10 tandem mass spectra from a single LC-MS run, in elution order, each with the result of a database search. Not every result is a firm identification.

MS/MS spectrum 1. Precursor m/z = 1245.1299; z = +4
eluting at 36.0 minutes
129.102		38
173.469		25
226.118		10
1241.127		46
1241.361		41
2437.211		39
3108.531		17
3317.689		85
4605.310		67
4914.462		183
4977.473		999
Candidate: not identified
Measured neutral mass: 4976.490 Da

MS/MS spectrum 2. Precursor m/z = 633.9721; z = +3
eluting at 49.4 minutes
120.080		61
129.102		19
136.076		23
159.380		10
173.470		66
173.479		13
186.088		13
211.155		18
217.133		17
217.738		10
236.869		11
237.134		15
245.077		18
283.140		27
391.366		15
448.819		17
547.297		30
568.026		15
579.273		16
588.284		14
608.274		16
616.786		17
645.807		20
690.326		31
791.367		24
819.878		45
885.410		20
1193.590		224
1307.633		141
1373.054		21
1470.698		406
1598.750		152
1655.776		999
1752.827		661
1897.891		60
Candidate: FPGQYNPSFISDESRR (prob. 90%)
Error: +1.8 ppm
Bond coverage: 7 of 15
Protein: Protein HEG homolog 1 (HEG1, Q9ULI3)
Measured neutral mass: 1898.894 Da
Fragment matches:
547.297,y4
1193.590,y10
1307.633,y11
1470.698,y12
1598.750,y13
1655.776,y14
1752.827,y15
645.807,y11-NH3++
791.367,y13-NH3++
819.878,y14-NH3++
217.133,a2
186.088,int(GQ)
245.077,int(DE)
283.140,int(PGQ)
120.080,imm. F
136.076,imm. Y

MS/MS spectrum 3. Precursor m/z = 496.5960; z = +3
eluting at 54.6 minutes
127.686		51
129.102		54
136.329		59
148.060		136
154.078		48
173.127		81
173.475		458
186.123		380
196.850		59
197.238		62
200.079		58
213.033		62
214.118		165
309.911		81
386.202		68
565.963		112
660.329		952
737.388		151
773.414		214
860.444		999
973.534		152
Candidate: none found
Measured neutral mass: 1486.766 Da

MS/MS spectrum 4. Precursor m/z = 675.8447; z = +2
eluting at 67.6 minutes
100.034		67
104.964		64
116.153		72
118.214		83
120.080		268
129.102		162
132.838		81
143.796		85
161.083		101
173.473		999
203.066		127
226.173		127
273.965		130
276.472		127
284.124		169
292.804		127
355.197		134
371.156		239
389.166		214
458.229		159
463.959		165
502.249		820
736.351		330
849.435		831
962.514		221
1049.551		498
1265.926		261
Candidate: DSVSIISFPEKE (prob. 99%)
Error: +2.5 ppm
Bond coverage: 6 of 11
Protein: Interferon gamma receptor 2 (IFNGR2, P38484)
Measured neutral mass: 1349.675 Da
Fragment matches:
736.351,y6
962.514,y8
1049.551,y9
203.066,b2
389.166,b4
502.249,b5
849.435,b8
284.124,b3-H2O
371.156,b4-H2O
355.197,int(PEK)
120.080,imm. F

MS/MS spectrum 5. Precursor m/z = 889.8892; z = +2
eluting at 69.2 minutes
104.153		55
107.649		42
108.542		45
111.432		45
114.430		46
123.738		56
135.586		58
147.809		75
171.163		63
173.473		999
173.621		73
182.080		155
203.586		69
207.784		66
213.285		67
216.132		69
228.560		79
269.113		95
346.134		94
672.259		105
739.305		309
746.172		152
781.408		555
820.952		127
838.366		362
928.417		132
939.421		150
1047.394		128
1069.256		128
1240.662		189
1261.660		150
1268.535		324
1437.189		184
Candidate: DSNHDGIVTAEELESY (prob. 90%)
Error: -0.2 ppm
Bond coverage: 6 of 15
Protein: 45 kDa calcium-binding protein (SDF4, Q9BRK5)
Measured neutral mass: 1777.764 Da
Fragment matches:
182.080,y1
269.113,y2
739.305,b7
838.366,b8
939.421,b9
1268.535,b12

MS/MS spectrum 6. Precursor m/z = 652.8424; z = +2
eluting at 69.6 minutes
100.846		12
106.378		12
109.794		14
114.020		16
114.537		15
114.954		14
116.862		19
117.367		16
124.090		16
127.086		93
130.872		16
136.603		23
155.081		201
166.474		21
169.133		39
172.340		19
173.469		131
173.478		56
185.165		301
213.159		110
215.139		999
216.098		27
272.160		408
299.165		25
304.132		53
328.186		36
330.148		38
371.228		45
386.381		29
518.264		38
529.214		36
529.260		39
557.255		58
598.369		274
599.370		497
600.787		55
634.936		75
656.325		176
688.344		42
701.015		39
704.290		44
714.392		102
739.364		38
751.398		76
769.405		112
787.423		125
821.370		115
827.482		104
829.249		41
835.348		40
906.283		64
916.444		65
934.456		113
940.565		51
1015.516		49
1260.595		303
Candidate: IVDTGTSLM[Oxidation]VGPV (prob. 98%)
Error: +0.7 ppm
Bond coverage: 6 of 12
Protein: Cathepsin D (CTSD, P07339)
Measured neutral mass: 1303.670 Da
Fragment matches:
215.139,y2
272.160,y3
371.228,y4
518.264,y5
213.159,b2
328.186,b3
787.423,b8
934.456,b9
656.325,b7-H2O
769.405,b8-H2O
916.444,b9-H2O
1015.516,b10-H2O
185.165,a2
127.086,int(GP-CO)
155.081,int(GP)
304.132,int(M[Oxidation]VG)

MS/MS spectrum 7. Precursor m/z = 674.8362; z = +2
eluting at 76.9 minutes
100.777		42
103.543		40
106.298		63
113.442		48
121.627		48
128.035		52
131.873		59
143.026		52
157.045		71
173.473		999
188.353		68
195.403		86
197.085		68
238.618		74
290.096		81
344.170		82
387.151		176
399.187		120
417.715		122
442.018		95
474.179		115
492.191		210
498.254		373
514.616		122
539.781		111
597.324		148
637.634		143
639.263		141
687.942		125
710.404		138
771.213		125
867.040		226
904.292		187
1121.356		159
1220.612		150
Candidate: VPSDVVIFPSSDS (prob. 90%)
Error: +1.5 ppm
Bond coverage: 5 of 12
Protein: Lysosomal alpha-mannosidase (MAN2B1, O00754)
Measured neutral mass: 1347.658 Da
Fragment matches:
492.191,y5
639.263,y6
399.187,b4
498.254,b5
597.324,b6
710.404,b7
290.096,y3-H2O
474.179,y5-H2O
387.151,int(PSSD)

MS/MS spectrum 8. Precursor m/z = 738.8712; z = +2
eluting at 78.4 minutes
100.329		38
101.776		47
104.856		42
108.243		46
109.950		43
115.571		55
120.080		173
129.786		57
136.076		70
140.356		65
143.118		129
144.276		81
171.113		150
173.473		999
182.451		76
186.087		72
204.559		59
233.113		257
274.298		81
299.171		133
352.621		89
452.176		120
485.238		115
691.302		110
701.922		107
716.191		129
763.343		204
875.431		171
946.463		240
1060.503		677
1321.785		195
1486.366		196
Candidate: ASFEAQGALANIAVD (prob. 90%)
Error: +1.5 ppm
Bond coverage: 5 of 14
Protein: HLA class II histocompatibility antigen, DR alpha chain (HLA-DRA, P01903)
Measured neutral mass: 1475.728 Da
Fragment matches:
233.113,y2
691.302,b7
875.431,b9
946.463,b10
1060.503,b11
299.171,int(LAN)
120.080,imm. F

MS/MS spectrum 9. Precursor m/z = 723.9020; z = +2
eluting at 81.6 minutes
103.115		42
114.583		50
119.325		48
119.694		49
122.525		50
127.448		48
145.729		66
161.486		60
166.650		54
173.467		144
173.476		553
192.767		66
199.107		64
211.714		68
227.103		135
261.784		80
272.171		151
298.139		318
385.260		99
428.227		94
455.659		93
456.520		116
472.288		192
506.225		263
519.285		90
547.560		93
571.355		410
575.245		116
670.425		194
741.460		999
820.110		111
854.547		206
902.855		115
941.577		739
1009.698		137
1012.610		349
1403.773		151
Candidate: [Gln->pyro-Glu]-QPPEASIAVVSIPR (prob. 99%)
Error: +1.1 ppm
Bond coverage: 9 of 13
Protein: Amino acid transporter heavy chain SLC3A2 (SLC3A2, P08195)
Measured neutral mass: 1445.789 Da
Fragment matches:
272.171,y2
385.260,y3
472.288,y4
571.355,y5
670.425,y6
741.460,y7
854.547,y8
941.577,y9
1012.610,y10
506.225,b5
575.245,b6-H2O
199.107,int(PE-CO)
227.103,int(PE)
298.139,int(PEA)

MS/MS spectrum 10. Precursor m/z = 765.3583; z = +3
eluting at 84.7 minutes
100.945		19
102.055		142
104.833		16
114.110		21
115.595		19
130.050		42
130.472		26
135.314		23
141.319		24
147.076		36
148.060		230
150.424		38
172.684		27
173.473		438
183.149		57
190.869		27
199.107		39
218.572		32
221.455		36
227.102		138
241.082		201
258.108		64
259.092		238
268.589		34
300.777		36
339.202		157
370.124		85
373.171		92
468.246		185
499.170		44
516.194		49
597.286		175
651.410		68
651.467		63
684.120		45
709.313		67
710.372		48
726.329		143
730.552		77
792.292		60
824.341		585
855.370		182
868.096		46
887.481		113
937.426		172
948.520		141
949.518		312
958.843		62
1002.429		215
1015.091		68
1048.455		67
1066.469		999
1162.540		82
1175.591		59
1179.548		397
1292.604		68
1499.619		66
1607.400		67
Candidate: [Gln->pyro-Glu]-QPKNEEDIEIIPIQEEEEE (prob. 90%)
Error: +2.0 ppm
Bond coverage: 8 of 18
Protein: B-lymphocyte antigen CD20 (MS4A1, P11836)
Measured neutral mass: 2293.053 Da
Fragment matches:
148.060,y1
792.292,y6
1002.429,y8
709.313,b6
824.341,b7
937.426,b8
1066.469,b9
1179.548,b10
130.050,y1-H2O
259.092,y2-H2O
1048.455,b9-H2O
258.108,int(QE)
339.202,int(PIQ)
468.246,int(PIQE)
516.194,int(QEEE)
597.286,int(PIQEE)
726.329,int(PIQEEE)
102.055,imm. E

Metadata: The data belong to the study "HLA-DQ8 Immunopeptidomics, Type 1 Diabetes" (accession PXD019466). Biological source: Homo sapiens. Peptides presented by HLA-DQ8 were immunopurified from one EBV-transformed B lymphoblastoid cell line to identify linear, spliced and modified peptides. The design is a single sample split into HPLC fractions, with no comparison between conditions. Experimental condition: material: B lymphoblastoid cells (EBV-transformed), HLA-DQ8 immunopurified peptides; extract: anti-HLA-DQ immunoaffinity, acid elution. The peptides went into the measurement without being digested by a protease. Source instrument: Orbitrap Fusion.